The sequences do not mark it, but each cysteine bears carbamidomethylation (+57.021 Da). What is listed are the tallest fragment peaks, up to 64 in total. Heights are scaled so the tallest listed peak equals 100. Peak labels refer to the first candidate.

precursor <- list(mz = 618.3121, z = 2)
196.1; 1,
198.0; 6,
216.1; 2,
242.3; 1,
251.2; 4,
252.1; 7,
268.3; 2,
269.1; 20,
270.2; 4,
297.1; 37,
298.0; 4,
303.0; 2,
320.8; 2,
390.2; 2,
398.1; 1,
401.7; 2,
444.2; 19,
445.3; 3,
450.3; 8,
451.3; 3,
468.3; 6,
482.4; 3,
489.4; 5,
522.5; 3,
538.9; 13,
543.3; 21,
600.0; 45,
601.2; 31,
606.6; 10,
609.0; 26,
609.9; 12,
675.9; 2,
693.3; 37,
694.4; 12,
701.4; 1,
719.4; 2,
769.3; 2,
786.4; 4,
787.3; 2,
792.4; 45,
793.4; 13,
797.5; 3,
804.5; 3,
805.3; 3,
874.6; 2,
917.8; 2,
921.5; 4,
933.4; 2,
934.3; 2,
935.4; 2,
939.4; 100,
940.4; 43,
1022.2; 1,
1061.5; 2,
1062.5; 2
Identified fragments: {"303.0": "y2 +QR", "450.3": "y3 +F", "693.3": "y6 +DGA", "792.4": "y7 +V", "939.4": "y8 +F", "198.0": "b2 +(+26)-NG", "297.1": "b3 +V", "444.2": "b4 +F", "543.3": "b5 +V", "786.4": "b8 +DGA", "933.4": "b9 +F", "1061.5": "b10 +Q", "921.5": "y8-H2O", "769.3": "b8-NH3", "269.1": "a3", "609.0": "prec-H2O^2", "445.3": "b4+i", "451.3": "y3+i", "694.4": "y6+i", "787.3": "b8+i", "793.4": "y7+i", "940.4": "y8+i"}
Rank 1: (+26)-NGVFVDGAFQR
Confidence in the match: 85%
Other contenders: another sequence or form (15%)
PTMs: an acetaldehyde adduct on the N-terminus; Calculated mass: 1234.6095 Da; Mass error: +0.1 ppm; Explained intensity: 69%; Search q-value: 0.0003; From protein: Forkhead box protein K1 (FOXK1, P85037); Protein positions: 166-176; Protein's organism: Homo sapiens; Order taken from the database: N1-G2, D6-A8

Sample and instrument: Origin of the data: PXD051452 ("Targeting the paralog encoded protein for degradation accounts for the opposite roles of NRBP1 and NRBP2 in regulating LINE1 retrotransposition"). Sample: Homo sapiens. Digestion: trypsin. Fragment m/z values are accurate only to about 0.5.